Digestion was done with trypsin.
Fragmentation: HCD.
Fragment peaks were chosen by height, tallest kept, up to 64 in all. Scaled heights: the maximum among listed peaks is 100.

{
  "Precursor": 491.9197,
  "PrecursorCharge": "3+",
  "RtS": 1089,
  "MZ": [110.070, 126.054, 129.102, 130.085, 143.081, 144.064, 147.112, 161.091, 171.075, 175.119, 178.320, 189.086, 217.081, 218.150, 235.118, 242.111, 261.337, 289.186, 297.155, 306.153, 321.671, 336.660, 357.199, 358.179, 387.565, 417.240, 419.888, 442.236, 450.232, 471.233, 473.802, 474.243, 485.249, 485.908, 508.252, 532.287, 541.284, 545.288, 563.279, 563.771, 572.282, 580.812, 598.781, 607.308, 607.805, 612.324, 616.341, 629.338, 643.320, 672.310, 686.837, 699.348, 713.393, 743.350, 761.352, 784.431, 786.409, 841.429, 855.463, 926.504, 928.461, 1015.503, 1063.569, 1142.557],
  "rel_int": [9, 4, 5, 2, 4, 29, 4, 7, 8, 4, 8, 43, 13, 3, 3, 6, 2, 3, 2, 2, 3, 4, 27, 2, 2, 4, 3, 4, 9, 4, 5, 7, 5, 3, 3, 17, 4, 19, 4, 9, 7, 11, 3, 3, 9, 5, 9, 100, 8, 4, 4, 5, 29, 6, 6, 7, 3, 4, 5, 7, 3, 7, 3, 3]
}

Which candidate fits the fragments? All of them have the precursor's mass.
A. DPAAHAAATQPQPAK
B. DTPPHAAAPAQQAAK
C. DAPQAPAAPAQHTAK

B, DTPPHAAAPAQQAAK. Ion matches (b and y): 2 for A, 16 for B and 2 for C.

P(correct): 0.99
What each peak is:
- y1, 147.112
- y2, 218.150
- y3, 289.186
- y4, 417.240
- y6, 616.341
- y7, 713.393
- y7 2+, 357.199
- y8, 784.431
- y9, 855.463
- y10, 926.504
- y11, 1063.569
- y11 2+, 532.287
- y12 2+, 580.812
- y13 2+, 629.338
- b2, 217.081
- b8, 761.352
- y1-H2O, 129.102
- y1-NH3, 130.085
- b7-H2O, 672.310
- b7-H2O 2+, 336.660
- b8-H2O, 743.350
- a2, 189.086
- p-H2O 3+, 485.908
- internal AA, 143.081
- internal PH, 235.118
- internal PAQ, 297.155
- internal PHA, 306.153
- internal PPHAA, 474.243
- imm H, 110.070